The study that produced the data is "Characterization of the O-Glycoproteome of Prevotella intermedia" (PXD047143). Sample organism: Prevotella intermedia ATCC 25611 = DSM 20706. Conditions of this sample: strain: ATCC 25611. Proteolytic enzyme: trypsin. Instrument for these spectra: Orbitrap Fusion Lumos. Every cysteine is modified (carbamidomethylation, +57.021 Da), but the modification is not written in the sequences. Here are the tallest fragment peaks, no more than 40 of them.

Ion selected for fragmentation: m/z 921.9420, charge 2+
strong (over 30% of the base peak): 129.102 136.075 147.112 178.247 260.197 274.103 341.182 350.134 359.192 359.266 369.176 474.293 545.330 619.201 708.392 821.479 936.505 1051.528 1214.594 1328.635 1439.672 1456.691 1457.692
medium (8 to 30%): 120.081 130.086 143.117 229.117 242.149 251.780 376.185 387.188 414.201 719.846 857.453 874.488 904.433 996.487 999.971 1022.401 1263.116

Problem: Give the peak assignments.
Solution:
129.102 → y1-H2O
130.086 → y1-NH3
136.075 → imm. Y
147.112 → y1
229.117 → internal-DL
242.149 → internal-LQ
260.197 → y2
274.103 → b3
350.134 → internal-YAD
359.192 → a4
359.266 → y3
369.176 → b4-H2O
387.188 → b4
414.201 → internal-N[Deamidated]GLQ
474.293 → y4
545.330 → y5
708.392 → y6
719.846 → y12-H2O^2+
821.479 → y7
936.505 → y8
1022.401 → b9
1051.528 → y9
1214.594 → y10
1328.635 → y11
1439.672 → y12-NH3
1456.691 → y12
1457.692 → y12 isotope

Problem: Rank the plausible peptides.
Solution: TN[Deamidated]GLQNYDDLYADVLK (confidence 0.98)

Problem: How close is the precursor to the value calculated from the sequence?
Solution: Using the theoretical m/z of 921.9414, one obtains an error of +0.6 ppm.

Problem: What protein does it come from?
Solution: Uncharacterized protein (CTM46_05845, A0A2D3LK99), residues 273 to 288 (not unique: other genes encoding it, 13).

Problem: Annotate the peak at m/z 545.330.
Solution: m/z 545.330 is assigned as y5, that is, the last 5 residues (ADVLK), charge 1+.